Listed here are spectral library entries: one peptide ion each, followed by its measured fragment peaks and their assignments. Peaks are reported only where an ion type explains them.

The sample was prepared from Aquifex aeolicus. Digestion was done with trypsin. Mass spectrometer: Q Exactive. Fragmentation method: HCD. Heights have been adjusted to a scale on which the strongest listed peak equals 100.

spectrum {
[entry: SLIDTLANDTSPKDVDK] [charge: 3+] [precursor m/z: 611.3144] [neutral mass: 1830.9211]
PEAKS
173.128; 100 "a2" / 187.145; 8 "internal TL-CO" / 201.123; 45 "b2"
215.139; 4 "internal TL" / 217.082; 6 "internal DT" / 229.119; 7 "internal ID"
262.140; 8 "y2" / 312.154; 16 "internal IDT-H2O" / 330.166; 20 "internal IDT"
361.208; 6 "y3" / 401.202; 8 "internal DTLA" / 555.278; 4 "internal PKDVD"
559.767; 5 "y10²⁺" / 595.288; 24 "y11²⁺" / 651.834; 12 "y12²⁺"
701.383; 19 "y6" / 702.359; 19 "y13²⁺" / 759.870; 24 "y14²⁺"
788.412; 9 "y7" / 807.899; 4 "y15-NH3²⁺" / 816.408; 18 "y15²⁺"
889.461; 15 "y8" / 1004.495; 10 "y9" / 1101.507; 5 "y10-NH3"
1118.528; 22 "y10" / 1172.542; 5 "y11-NH3" / 1189.568; 21 "y11"
}
Conf.: 0.99

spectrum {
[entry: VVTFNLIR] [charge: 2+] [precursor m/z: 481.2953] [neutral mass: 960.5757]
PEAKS
171.149; 45 "a2" / 173.128; 3 "internal VT-CO" / 175.119; 9 "y1"
199.144; 18 "b2" / 201.123; 4 "internal VT" / 221.129; 6 "internal TF-CO"
249.124; 3 "internal TF" / 271.176; 3 "y2-NH3" / 422.756; 4 "y7-H2O²⁺"
515.332; 16 "y4" / 662.397; 18 "y5" / 746.423; 2 "y6-NH3"
763.447; 100 "y6" / 844.502; 4 "y7-H2O" / 862.519; 14 "y7"
}
Conf.: 0.99

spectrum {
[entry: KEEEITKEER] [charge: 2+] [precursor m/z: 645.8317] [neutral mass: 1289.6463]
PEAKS
175.119; 38 "y1" / 240.134; 24 "b2-H2O" / 304.163; 40 "y2"
636.829; 44 "p-H2O²⁺" / 637.319; 75 "p-NH3²⁺" / 662.348; 49 "y5"
904.481; 34 "y7" / 1033.523; 100 "y8" / 1144.548; 27 "y9-H2O"
1162.556; 72 "y9"
}
Conf.: 0.99

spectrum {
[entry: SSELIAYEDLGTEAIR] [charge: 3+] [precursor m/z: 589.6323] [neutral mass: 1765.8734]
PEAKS
157.061; 9 "b2-H2O" / 157.133; 16 "internal IA-CO" / 175.119; 21 "y1"
185.129; 13 "internal IA" / 199.180; 20 "internal LI-CO" / 207.113; 21 "internal AY-CO"
215.139; 16 "internal EL-CO" / 227.175; 12 "internal LI" / 235.107; 16 "internal AY"
243.134; 13 "internal EL" / 245.076; 10 "internal ED" / 265.119; 10 "internal YE-CO"
286.103; 27 "b3-H2O" / 293.114; 14 "internal YE" / 304.114; 32 "b3"
359.241; 17 "y3" / 408.141; 10 "internal YED" / 417.197; 34 "b4"
479.174; 8 "internal AYED" / 488.284; 16 "y4" / 530.281; 11 "b5"
601.317; 13 "b6" / 628.339; 20 "y6-H2O" / 646.352; 100 "y6"
759.433; 20 "y7" / 856.442; 12 "y8-H2O" / 857.441; 12 "y8-NH3"
874.469; 28 "y8" / 985.487; 7 "y9-H2O" / 986.497; 9 "y9-H2O isotope"
1003.508; 11 "y9"
}
Conf.: 0.99